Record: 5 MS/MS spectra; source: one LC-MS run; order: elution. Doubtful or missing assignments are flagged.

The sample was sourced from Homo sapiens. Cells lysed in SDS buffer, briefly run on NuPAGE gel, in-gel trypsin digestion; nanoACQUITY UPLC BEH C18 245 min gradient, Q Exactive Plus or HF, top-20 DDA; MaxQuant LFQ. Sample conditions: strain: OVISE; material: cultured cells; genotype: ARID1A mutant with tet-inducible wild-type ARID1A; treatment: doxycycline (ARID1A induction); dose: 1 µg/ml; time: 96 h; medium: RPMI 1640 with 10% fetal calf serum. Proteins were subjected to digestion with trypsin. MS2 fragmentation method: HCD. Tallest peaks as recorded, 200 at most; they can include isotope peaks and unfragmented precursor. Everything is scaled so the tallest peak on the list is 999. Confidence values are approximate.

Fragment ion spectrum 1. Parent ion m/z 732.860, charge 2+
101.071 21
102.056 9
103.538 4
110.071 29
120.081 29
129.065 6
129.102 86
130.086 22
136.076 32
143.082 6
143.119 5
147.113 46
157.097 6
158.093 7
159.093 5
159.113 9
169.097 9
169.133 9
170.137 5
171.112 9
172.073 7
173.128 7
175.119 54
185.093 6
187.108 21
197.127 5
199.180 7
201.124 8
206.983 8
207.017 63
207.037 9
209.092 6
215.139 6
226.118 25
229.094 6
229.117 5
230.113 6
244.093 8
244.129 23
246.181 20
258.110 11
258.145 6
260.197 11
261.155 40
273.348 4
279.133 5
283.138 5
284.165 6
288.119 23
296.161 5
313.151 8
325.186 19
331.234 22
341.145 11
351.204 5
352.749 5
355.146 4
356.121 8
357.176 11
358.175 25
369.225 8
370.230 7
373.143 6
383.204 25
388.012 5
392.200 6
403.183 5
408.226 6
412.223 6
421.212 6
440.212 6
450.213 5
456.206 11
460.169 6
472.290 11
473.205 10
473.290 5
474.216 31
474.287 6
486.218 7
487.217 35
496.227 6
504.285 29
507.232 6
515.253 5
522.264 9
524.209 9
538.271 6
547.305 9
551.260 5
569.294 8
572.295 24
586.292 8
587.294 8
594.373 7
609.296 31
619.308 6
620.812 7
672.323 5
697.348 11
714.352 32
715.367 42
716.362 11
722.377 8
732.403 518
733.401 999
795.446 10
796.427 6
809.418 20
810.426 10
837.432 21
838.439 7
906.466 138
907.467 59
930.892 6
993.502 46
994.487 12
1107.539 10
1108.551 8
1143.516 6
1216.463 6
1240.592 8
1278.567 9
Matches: {"VSGNNSPSLSNGGFK": 0.99}
Theoretical neutral mass: 1463.7005 Da
Bonds covered: 12 of 14
Observed mass: 1463.705 Da
Stretches of unproven order: V1-S2, G13-F14
Identified fragments:
  147.113 y1
  351.204 y3
  408.226 y4
  522.264 y5
  609.296 y6
  722.377 y7
  809.418 y8
  906.466 y9
  993.502 y10
  1107.539 y11
  187.108 b2
  244.129 b3
  358.175 b4
  129.102 y1-H2O
  130.086 y1-NH3
  169.097 b2-H2O
  226.118 b3-H2O
  341.145 b4-NH3
  159.113 a2
  229.094 NGG internal
  373.143 SGNN internal
  120.081 immonium F
  810.426 y8 isotope
  907.467 y9 isotope
  1108.551 y11 isotope

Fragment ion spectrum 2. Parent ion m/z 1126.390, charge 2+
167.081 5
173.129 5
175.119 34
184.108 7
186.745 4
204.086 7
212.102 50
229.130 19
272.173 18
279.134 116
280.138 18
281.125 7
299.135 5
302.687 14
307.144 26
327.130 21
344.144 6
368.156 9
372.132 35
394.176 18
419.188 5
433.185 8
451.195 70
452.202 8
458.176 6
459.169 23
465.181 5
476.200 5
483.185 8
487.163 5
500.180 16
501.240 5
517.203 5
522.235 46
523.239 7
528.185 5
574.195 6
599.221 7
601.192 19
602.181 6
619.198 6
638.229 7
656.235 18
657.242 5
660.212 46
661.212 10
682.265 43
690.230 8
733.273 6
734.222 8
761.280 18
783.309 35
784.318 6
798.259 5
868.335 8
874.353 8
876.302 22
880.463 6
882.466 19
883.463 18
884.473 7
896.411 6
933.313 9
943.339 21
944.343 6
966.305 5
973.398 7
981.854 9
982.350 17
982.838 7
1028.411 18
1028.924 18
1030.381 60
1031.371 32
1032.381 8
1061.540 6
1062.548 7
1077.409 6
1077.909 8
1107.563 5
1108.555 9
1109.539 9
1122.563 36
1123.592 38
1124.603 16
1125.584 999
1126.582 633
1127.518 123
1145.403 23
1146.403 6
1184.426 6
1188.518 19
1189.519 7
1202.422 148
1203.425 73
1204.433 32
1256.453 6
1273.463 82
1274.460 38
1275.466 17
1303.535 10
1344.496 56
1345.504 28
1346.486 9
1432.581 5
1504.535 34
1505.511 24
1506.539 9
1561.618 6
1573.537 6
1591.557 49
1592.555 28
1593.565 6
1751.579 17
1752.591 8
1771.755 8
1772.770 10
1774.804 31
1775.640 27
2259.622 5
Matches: {"[Carbamyl]-MDPNC[Carbamidomethyl]SC[Carbamidomethyl]AAGDSC[Carbamidomethyl]TC[Carbamidomethyl]AGSC[Carbamidomethyl]K": 0.99}
Theoretical neutral mass: 2250.7527 Da
Bonds covered: 17 of 19
Observed mass: 2250.765 Da
Stretches of unproven order: M1-D2, C19-K20
Identified fragments:
  307.144 y2
  394.176 y3
  451.195 y4
  522.235 y5
  682.265 y6
  783.309 y7
  943.339 y8
  1030.381 y9
  1145.403 y10
  1202.422 y11
  1273.463 y12
  1344.496 y13
  1504.535 y14
  1591.557 y15
  1751.579 y16
  876.302 y16++
  933.313 y17++
  981.854 y18++
  433.185 y4-H2O
  1184.426 y11-H2O
  1256.453 y12-NH3
  1573.537 y15-H2O
  184.108 PN-CO internal
  212.102 PN internal
  327.130 DPN internal
  372.132 PNC[Carbamidomethyl] internal
  459.169 PNC[Carbamidomethyl]S internal
  487.163 DPNC[Carbamidomethyl] internal
  619.198 PNC[Carbamidomethyl]SC[Carbamidomethyl] internal
  690.230 PNC[Carbamidomethyl]SC[Carbamidomethyl]A internal
  452.202 y4 isotope
  523.239 y5 isotope
  784.318 y7 isotope
  944.343 y8 isotope
  982.350 y18++ isotope
  1146.403 y10 isotope
  1203.425 y11 isotope
  1204.433 y11 2nd isotope
  1274.460 y12 isotope
  1275.466 y12 2nd isotope
  1345.504 y13 isotope
  1592.555 y15 isotope
  1593.565 y15 2nd isotope
  1752.591 y16 isotope

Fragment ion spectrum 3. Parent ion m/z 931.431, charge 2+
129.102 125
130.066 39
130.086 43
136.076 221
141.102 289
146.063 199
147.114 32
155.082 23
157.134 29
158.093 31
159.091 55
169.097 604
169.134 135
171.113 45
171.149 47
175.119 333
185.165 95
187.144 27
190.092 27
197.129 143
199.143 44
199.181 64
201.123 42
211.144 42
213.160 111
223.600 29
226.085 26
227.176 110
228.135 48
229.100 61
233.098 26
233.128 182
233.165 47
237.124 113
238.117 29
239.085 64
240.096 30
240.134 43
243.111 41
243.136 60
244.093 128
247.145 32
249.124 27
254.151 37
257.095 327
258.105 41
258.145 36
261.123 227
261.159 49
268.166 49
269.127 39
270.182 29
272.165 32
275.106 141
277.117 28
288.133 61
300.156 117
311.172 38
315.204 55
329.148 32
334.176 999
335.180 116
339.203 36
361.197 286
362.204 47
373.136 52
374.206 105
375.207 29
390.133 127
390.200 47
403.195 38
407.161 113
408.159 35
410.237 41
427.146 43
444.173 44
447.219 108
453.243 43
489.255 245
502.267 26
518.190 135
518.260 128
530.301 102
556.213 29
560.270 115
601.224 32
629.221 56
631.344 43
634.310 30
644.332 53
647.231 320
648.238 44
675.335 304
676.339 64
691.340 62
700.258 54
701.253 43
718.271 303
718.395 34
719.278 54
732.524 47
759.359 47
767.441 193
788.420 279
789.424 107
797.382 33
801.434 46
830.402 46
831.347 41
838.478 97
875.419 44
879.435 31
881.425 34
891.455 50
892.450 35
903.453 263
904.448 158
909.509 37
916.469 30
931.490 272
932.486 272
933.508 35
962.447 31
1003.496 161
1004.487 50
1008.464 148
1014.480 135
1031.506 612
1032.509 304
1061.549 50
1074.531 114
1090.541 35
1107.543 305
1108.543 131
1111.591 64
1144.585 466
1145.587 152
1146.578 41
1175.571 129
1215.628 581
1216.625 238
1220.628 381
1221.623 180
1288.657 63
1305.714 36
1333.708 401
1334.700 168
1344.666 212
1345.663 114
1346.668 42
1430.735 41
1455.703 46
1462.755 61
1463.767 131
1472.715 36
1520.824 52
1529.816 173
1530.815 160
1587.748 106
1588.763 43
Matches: {"[Acetyl]-MTDQEAIQDLWQWR": 0.99}
Theoretical neutral mass: 1860.8465 Da
Bonds covered: 12 of 13
Observed mass: 1860.847 Da
Stretches of unproven order: M1-T2
Identified fragments:
  175.119 y1
  361.197 y2
  489.255 y3
  675.335 y4
  788.420 y5
  903.453 y6
  1031.506 y7
  1144.585 y8
  1215.628 y9
  1344.666 y10
  1472.715 y11
  1587.748 y12
  275.106 b2
  390.133 b3
  518.190 b4
  647.231 b5
  718.271 b6
  831.347 b7
  158.093 y1-NH3
  1014.480 y7-NH3
  1455.703 y11-NH3
  257.095 b2-H2O
  629.221 b5-H2O
  700.258 b6-H2O
  146.063 a1
  373.136 DQE internal
  444.173 DQEA internal
  159.091 immonium W
  648.238 b5 isotope
  676.339 y4 isotope
  719.278 b6 isotope
  789.424 y5 isotope
  1032.509 y7 isotope
  1145.587 y8 isotope
  1216.625 y9 isotope
  1345.663 y10 isotope
  1346.668 y10 2nd isotope
  1588.763 y12 isotope

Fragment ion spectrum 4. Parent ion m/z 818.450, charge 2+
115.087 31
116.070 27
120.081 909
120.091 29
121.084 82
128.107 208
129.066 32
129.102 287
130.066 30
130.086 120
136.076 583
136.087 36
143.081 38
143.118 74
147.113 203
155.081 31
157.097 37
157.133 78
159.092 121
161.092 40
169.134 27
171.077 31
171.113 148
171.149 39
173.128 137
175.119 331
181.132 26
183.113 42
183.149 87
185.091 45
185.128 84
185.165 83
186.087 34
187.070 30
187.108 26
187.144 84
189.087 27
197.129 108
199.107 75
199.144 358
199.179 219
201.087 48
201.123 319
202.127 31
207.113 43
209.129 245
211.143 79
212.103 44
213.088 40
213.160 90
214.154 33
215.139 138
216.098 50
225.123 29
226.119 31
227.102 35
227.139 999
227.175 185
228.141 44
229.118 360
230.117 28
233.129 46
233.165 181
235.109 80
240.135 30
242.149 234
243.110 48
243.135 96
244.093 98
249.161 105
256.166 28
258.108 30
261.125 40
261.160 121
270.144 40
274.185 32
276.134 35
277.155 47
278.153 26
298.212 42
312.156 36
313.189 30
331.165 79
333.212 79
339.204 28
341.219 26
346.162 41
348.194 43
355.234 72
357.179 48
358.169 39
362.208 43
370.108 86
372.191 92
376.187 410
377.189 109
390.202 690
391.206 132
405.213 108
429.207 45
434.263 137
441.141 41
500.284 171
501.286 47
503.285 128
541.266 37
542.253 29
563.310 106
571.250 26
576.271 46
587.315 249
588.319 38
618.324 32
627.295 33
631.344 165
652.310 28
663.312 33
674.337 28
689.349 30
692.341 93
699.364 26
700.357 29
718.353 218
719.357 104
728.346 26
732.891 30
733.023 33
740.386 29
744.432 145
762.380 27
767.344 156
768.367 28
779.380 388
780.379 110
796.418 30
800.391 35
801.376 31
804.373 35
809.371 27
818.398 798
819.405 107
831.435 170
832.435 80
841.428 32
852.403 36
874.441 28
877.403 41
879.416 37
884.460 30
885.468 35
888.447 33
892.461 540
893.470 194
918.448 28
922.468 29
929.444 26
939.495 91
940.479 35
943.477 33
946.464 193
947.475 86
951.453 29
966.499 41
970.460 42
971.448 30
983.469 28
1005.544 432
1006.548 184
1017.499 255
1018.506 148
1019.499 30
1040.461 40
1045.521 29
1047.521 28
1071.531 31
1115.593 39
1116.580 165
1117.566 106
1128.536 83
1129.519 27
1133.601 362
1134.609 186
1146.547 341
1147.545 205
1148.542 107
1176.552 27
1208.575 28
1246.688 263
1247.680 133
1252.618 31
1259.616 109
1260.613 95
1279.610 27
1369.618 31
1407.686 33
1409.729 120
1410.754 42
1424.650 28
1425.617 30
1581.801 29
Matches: {"[Acetyl]-LAYLQILSEETSVK": 0.99}
Theoretical neutral mass: 1634.8767 Da
Bonds covered: 11 of 13
Observed mass: 1634.885 Da
Stretches of unproven order: L1-A2, S12-V13
Identified fragments:
  147.113 y1
  333.212 y3
  434.263 y4
  563.310 y5
  692.341 y6
  779.380 y7
  892.461 y8
  1005.544 y9
  1133.601 y10
  1246.688 y11
  227.139 b2
  390.202 b3
  503.285 b4
  631.344 b5
  744.432 b6
  129.102 y1-H2O
  130.086 y1-NH3
  674.337 y6-H2O
  874.441 y8-H2O
  1115.593 y10-H2O
  1116.580 y10-NH3
  209.129 b2-H2O
  372.191 b3-H2O
  128.107 a1
  199.144 a2
  362.208 a3
  161.092 TS-CO internal
  171.077 TS-H2O internal
  173.128 LS-CO internal
  183.113 LS-H2O internal
  187.108 SV internal
  189.087 TS internal
  199.179 IL-CO internal
  201.123 LS internal
  207.113 AY-CO internal
  214.154 LQ-CO internal
  227.175 IL internal
  235.109 AY internal
  242.149 LQ internal
  249.161 YL-CO internal
  277.155 YL internal
  355.234 LQI internal
  405.213 YLQ internal
  136.076 immonium Y
  202.127 LS internal isotope
  228.141 b2 isotope
  391.206 b3 isotope
  780.379 y7 isotope
  893.470 y8 isotope
  1006.548 y9 isotope
  1134.609 y10 isotope

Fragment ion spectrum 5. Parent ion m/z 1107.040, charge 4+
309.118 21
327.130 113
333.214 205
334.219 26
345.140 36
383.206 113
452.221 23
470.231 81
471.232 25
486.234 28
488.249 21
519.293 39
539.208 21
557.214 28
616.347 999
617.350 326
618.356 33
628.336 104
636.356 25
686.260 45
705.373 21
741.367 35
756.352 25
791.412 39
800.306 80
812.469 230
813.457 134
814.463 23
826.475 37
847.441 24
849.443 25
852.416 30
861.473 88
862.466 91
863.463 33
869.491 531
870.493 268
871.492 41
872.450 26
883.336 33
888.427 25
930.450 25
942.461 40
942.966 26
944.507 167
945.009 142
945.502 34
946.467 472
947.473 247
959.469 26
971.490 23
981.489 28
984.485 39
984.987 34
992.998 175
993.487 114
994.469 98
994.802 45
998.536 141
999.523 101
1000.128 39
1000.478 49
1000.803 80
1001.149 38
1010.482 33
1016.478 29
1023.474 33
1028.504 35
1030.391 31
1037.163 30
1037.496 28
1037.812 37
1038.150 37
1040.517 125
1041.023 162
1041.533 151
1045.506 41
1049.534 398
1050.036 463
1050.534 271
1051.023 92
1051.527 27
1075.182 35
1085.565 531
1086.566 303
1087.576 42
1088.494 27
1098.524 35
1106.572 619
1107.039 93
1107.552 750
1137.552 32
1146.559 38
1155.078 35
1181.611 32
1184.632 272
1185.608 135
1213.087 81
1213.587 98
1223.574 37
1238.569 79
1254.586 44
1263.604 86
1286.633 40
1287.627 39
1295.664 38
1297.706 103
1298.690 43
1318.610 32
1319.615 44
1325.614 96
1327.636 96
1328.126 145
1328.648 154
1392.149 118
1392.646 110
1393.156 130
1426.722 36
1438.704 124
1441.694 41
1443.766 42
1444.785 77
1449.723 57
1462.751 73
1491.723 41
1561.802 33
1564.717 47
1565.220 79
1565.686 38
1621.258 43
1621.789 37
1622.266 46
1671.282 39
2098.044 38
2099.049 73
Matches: {"KPYNPILGEIFQC[Carbamidomethyl]HWTLPNDTEEN[Deamidated]TELVSEGPVPWVSK": 0.55, "KPYNPILGEIFQC[Carbamidomethyl]HWTLPN[Deamidated]DTEENTELVSEGPVPWVSK": 0.30}
Observed mass: 4424.131 Da
Identified fragments (top candidate):
  333.214 y3
  519.293 y4
  616.347 y5
  812.469 y7
  869.491 y8
  998.536 y9
  1085.565 y10
  1184.632 y11
  1297.706 y12
  826.475 b7
  849.443 b14++
  942.461 b15++
  992.998 b16++
  2098.044 b17
  1049.534 b17++
  1155.078 b19++
  1327.636 b22++
  1392.149 b23++
  1000.478 b25+++
  1564.717 b26++
  1621.258 b27++
  981.489 y9-NH3
  705.373 y13-NH3++
  486.234 b4-NH3
  628.336 b11-NH3++
  984.485 b16-NH3++
  1040.517 b17-H2O++
  1146.559 b19-NH3++
  1254.586 b21-NH3++
  1318.610 b22-H2O++
  1107.039 precursor++++
  327.130 PND internal
  383.206 VPW internal
  488.249 YNPI internal
  686.260 PNDTEE internal
  334.219 y3 isotope
  617.350 y5 isotope
  618.356 y5 2nd isotope
  870.493 y8 isotope
  871.492 y8 2nd isotope
  942.966 b15++ isotope
  984.987 b16-NH3++ isotope
  1041.023 b17-H2O++ isotope
  1041.533 b17-H2O++ 2nd isotope
  1050.036 b17++ isotope
  1050.534 b17++ 2nd isotope
  1086.566 y10 isotope
  1087.576 y10 2nd isotope
  1392.646 b23++ isotope
  1393.156 b23++ 2nd isotope
  1565.220 b26++ isotope
  2099.049 b17 isotope